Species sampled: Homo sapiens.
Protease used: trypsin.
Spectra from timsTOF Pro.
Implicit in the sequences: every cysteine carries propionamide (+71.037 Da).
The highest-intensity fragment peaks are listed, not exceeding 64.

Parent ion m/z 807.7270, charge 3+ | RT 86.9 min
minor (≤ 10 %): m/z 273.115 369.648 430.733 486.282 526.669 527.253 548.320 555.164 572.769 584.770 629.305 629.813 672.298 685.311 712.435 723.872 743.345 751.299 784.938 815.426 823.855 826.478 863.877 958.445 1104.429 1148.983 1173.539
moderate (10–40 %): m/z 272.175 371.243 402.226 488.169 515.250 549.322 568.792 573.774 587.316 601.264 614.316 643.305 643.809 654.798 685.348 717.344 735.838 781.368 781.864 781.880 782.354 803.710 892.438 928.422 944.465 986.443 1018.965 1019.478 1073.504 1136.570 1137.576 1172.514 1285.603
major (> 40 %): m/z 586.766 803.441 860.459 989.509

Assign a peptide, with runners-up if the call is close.
1. DGDKVVAGDEWLFEGPGTYIPR [99%]

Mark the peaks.
y2	272.175
y7^2+	402.226
y8^2+	430.733
b5	515.250
y4	548.320
y10^2+	568.792
b11^2+	586.766
b6	614.316
b12^2+	643.305
b7	685.348
b14^2+	781.368
b14^2+ iso1	781.864
y7	803.441
y8	860.459
b18-18^2+	928.422
a10	958.445
b10	986.443
y9	989.509
b19^2+	1018.965
y10	1136.570
y10 iso1	1137.576
b11	1172.514
b12	1285.603

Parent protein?
Major vault protein (MVP, Q14764), residues 133 to 154.